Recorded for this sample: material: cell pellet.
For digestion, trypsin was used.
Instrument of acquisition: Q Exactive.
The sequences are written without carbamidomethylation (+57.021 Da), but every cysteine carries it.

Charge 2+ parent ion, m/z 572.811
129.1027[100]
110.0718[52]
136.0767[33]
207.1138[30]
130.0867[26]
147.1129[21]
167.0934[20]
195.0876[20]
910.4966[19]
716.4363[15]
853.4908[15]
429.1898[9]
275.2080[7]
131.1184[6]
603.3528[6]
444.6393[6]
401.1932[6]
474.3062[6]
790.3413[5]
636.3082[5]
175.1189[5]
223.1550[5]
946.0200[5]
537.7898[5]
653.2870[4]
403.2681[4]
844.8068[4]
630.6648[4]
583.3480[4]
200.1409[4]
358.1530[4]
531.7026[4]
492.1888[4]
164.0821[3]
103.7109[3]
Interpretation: AYGHLEAGAKK
Match probability: 99%
Modified residues: none; Formula: C51H81N15O15; Monoisotopic mass: 1143.6037 Da; Share of listed intensity explained: 84%; Cleavages seen: 8 of 10; Protein: Glyceraldehyde-3-phosphate dehydrogenase (HMPREF9195_01187, A0AA87NQA6)
Fragment ions: 147.1129 [y1] | 275.2080 [y2] | 403.2681 [y4] | 474.3062 [y5] | 603.3528 [y6] | 716.4363 [y7] | 853.4908 [y8] | 910.4966 [y9] | 429.1898 [b4] | 129.1027 [y1-H2O] | 130.0867 [y1-NH3] | 207.1138 [a2] | 401.1932 [a4] | 167.0934 [internal GH-CO] | 195.0876 [internal GH] | 200.1409 [internal AK] | 358.1530 [internal YGH] | 110.0718 [Imm-H] | 136.0767 [Imm-Y]